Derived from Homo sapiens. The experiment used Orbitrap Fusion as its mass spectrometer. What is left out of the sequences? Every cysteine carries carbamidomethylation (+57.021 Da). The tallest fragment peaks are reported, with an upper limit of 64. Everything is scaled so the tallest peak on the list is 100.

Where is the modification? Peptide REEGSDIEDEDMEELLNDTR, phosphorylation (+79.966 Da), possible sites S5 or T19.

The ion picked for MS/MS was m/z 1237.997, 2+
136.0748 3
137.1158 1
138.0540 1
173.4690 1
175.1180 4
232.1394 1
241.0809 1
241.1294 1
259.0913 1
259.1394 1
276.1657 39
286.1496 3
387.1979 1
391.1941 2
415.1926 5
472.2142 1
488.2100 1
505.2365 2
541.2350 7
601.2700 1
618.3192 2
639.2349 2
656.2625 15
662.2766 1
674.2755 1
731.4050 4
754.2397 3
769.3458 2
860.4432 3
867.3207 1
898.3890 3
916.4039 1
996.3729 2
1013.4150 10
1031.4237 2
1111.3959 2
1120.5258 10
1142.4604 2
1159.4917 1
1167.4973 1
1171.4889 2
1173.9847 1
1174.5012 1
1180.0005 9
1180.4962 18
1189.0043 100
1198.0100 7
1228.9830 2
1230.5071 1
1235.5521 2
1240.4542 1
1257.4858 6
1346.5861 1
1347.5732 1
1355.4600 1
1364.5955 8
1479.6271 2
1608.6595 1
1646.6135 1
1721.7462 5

The position is S5, as in REEGS(ph)DIEDEDMEELLNDTR. y2 at 276.1657, y9 at 1120.5258 and y11 at 1364.5955 will fit S5 but will not fit T19.

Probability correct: 0.99
Assigned peaks:
| m/z | ion |
|---|---|
| 175.12 | y1 |
| 241.08 | int. EE-H2O |
| 259.09 | int. EE |
| 259.14 | y2-NH3 |
| 276.17 | y2 |
| 286.15 | b2 |
| 387.20 | a3 |
| 391.19 | y3 |
| 415.19 | b3 |
| 472.21 | b4 |
| 488.21 | y4-NH3 |
| 505.24 | y4 |
| 541.24 | b5-H3PO4 |
| 618.32 | y5 |
| 656.26 | b6-H3PO4 |
| 731.41 | y6 |
| 754.24 | b6 |
| 769.35 | b7-H3PO4 |
| 860.44 | y7 |
| 867.32 | b7 |
| 898.39 | b8-H3PO4 |
| 996.37 | b8 |
| 1013.42 | b9-H3PO4 |
| 1111.40 | b9 |
| 1120.53 | y9 |
| 1142.46 | b10-H3PO4 |
| 1189.00 | precursor-H3PO4^2+ |
| 1228.98 | precursor-H2O^2+ |
| 1235.55 | y10 |
| 1257.49 | b11-H3PO4 |
| 1346.59 | y11-H2O |
| 1347.57 | y11-NH3 |
| 1355.46 | b11 |
| 1364.60 | y11 |
| 1479.63 | y12 |
| 1608.66 | y13 |
| 1646.61 | b14-H3PO4 |
| 1721.75 | y14 |